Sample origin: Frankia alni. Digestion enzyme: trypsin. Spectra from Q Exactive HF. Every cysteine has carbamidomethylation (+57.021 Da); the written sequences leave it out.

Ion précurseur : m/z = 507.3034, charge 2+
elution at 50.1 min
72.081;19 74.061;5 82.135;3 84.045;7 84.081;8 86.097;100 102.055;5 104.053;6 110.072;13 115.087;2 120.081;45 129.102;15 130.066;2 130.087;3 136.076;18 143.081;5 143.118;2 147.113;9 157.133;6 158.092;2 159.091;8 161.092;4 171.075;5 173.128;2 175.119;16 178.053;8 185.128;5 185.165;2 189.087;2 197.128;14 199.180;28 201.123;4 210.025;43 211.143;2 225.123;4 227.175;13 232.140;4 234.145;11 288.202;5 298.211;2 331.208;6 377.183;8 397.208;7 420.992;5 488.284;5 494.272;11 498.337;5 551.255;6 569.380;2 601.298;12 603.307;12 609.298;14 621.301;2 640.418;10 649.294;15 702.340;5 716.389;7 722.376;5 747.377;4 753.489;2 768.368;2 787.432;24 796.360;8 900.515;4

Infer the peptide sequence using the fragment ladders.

Precursor m/z 507.3034, charge 2+, neutral mass 1012.592 Da.

y ladder as read from the C-terminus, with water plus a proton (19.018) as the base:
y1 175.119: +156.101 = R
y2 288.202: +113.083 = L/I
y4 488.284: +200.082 = a gap that could be A + E
y5 603.307: +115.023 = D
y6 716.389: +113.082 = L/I
y7 787.432: +71.043 = A
y8 900.515: +113.083 = L/I
Delta (MH+ - last y): 113.08 = L/I

The b ions, taken from the N-terminus, build up from a proton (1.007):
b2 227.175: +226.168 = tentatively L/I + L/I
b3 298.211: +71.036 = A

The steps fix LLALD[gap 200.082]LR, where a mass stands for residues that they leave open. I and L are not distinguished.

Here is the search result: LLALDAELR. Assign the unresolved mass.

AE accounts for the 200.082 gap (calc. 200.080).
Whole peptide: calculated 1012.592 Da, measured 1012.592.

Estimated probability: 99%
Peak assignments: immonium E-H2O 84.045; immonium L/I 86.097; immonium E 102.055; y1-NH3 158.092; y1 175.119; a2 199.180; b2 227.175; y2 288.202; b3 298.211; y4 488.284; y5 603.307; y6 716.389; y7 787.432; y8 900.515
Probable co-eluting peptide: RFESEFLDYVGR (3+), giving y2 232.140; y3 331.208; y4 494.272; y5 609.298; b5 649.294; b6 796.360